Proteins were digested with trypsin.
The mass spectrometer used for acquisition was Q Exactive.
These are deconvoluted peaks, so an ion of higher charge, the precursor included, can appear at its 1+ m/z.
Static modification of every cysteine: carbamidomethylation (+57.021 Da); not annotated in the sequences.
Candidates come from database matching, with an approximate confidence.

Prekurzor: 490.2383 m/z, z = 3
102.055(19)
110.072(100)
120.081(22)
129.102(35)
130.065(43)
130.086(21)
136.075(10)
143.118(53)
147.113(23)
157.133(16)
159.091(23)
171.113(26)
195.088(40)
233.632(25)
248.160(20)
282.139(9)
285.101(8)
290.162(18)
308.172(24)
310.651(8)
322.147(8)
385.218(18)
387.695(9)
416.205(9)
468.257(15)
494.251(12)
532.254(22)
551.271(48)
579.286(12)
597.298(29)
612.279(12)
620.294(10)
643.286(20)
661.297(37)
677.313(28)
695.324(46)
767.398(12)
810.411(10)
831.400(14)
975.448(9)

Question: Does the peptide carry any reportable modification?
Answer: Yes, report oxidation on M10.

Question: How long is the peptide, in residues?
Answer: 13 residues long.

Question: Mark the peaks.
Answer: {"147.113": "y1 +K", "248.160": "y2 +T", "385.218": "y3 +H", "532.254": "y4 +M(ox)", "661.297": "y5 +E", "387.695": "y6^2+ +L", "831.400": "y7 +G", "416.205": "y7^2+", "975.448": "y9 +GS", "195.088": "b2 +HG", "308.172": "b3 +L", "494.251": "b4 +W", "551.271": "b5 +G", "695.324": "b7 +SG", "129.102": "y1-H2O", "130.086": "y1-NH3", "468.257": "y4-CH4SO", "597.298": "y5-CH4SO", "643.286": "y5-H2O", "322.147": "y5-H2O^2+", "290.162": "b3-H2O", "620.294": "b6-H2O", "310.651": "b6-H2O^2+", "677.313": "b7-H2O", "143.118": "GL-CO internal", "171.113": "GL internal", "285.101": "M(ox)H internal", "102.055": "immonium E", "110.072": "immonium H", "159.091": "immonium W"}

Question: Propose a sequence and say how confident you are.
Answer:
1) HGLWGSGLEM(ox)HTK [secure]

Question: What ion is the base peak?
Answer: m/z 110.072 is identified as immonium H, representing the immonium ion of histidine.

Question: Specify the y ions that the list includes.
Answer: y1, y2, y3, y4, y5, y6, y7 and y9.

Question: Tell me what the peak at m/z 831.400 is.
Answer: The signal at m/z 831.400 is annotated y7: the last 7 residues (GLEMHTK), charge 1+.

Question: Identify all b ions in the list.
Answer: b2, b3, b4, b5 and b7.